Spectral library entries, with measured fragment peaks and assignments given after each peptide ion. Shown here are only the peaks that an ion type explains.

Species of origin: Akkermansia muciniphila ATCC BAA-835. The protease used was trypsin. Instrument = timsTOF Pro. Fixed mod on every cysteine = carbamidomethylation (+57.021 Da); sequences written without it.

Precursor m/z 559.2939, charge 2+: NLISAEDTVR
[200.14]=7 "a2",[228.13]=7 "b2",[341.22]=19 "b3",[375.24]=2 "y3",[428.25]=4 "b4"
[490.26]=7 "y4",[550.29]=2 "precursor-18(2+)",[550.77]=4 "precursor-17(2+)",[551.28]=4 "precursor-17(2+) iso1",[601.30]=2 "y5-18"
[619.30]=8 "y5",[690.34]=15 "y6",[759.35]=1 "y7-18",[760.36]=3 "y7-17",[777.37]=100 "y7"
[872.44]=2 "y8-18",[890.45]=45 "y8",[1003.53]=2 "y9"
ID confidence: firm

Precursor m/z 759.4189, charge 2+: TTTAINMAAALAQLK
[286.14]=29 "b3-18",[286.18]=11 "internal TAI",[357.18]=68 "b4-18",[375.19]=94 "b4",[387.22]=9 "internal TTAI"
[388.25]=18 "y3",[459.29]=41 "y4",[460.27]=16 "a5",[488.27]=40 "b5",[572.33]=18 "y11(2+)"
[572.37]=23 "y5",[584.30]=20 "b6-18",[602.31]=41 "b6",[643.41]=50 "y6",[658.36]=48 "y13(2+)"
[714.45]=76 "y7",[716.33]=20 "b7-17",[733.35]=32 "b7",[750.91]=35 "precursor-17(2+)",[785.48]=100 "y8"
[916.52]=54 "y9",[1030.56]=85 "y10",[1059.54]=10 "b11",[1517.83]=79 "precursor"
ID confidence: firm

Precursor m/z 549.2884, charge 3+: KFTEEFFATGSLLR
[288.20]=11 "y2",[401.28]=18 "y3",[488.32]=29 "y4",[506.26]=13 "b4",[545.34]=100 "y5"
[561.80]=10 "y10-18(2+)",[635.30]=30 "b5",[646.39]=79 "y6",[699.40]=15 "y7-18",[717.42]=84 "y7"
[782.37]=95 "b6",[846.48]=19 "y8-18",[864.49]=29 "y8",[929.44]=33 "b7",[1000.49]=13 "b8"
ID confidence: firm